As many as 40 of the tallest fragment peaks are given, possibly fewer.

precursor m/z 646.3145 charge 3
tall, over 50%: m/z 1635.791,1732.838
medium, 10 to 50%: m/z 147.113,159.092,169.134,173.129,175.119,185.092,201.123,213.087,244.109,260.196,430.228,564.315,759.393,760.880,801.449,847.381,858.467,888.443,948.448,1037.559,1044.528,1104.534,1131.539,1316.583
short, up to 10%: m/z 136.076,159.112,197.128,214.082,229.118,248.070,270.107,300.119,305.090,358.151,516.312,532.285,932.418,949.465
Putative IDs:
  [Carbamidomethyl]-VPDSTYDMIGGLDQQIK - doubtful
  VPDSTYD[Carbamidomethyl]MIGGLDQQIK - doubtful
  VPD[Carbamidomethyl]STYDMIGGLDQQIK - doubtful
Localization is not certain.
Peaks accounted for (best match): y8 858.467 | y1 147.113 | y7 801.449 | y2 260.196 | imm. Y 136.076 | y4 516.312

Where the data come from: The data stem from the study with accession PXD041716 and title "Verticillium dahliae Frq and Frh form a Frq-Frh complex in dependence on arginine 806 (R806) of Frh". The sample under study is from Verticillium dahliae JR2. Recorded for this sample: strain: JR2; material: mycelium; medium: simulated xylem medium; time: 2 days; extract: GFP pull-down eluate. Digested with trypsin. Instrument = Q Exactive HF. Note that fragments of known charge are reported as if singly charged.